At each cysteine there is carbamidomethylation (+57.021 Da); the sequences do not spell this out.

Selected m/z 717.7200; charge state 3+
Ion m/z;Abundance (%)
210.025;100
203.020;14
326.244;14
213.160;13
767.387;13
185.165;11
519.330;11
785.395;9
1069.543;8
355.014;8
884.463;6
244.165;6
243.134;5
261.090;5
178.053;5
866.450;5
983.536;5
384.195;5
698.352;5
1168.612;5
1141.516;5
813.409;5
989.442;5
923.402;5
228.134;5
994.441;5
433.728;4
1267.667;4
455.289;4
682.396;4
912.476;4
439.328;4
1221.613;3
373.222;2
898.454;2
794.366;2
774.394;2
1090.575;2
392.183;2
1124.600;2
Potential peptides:
#1 HNISFVSVVVCNLYPFKK	90%
PTMs: only the fixed ones
Theoretical neutral mass: 2150.1347 Da
Precursor mass error: +1.6 ppm
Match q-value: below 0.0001
Source protein: Bifunctional purine biosynthesis protein ATIC (atic-1, Q95QQ4)
Assignments: 373.222 is PFK internal; 384.195 is b7-H2O^2; 433.728 is b8-H2O^2; 519.330 is y4; 682.396 is y5; 698.352 is b6; 767.387 is b7-H2O; 785.395 is b7; 866.450 is b8-H2O; 884.463 is b8; 983.536 is b9; 1069.543 is y8; 1168.612 is y9; 1267.667 is y10

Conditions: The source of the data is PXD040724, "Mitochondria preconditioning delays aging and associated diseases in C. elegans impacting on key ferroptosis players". The sample was sourced from Caenorhabditis elegans. Experimental condition: material: whole worms; extract: tryptic digest of worm lysate. Digested with trypsin. Instrument: Q Exactive.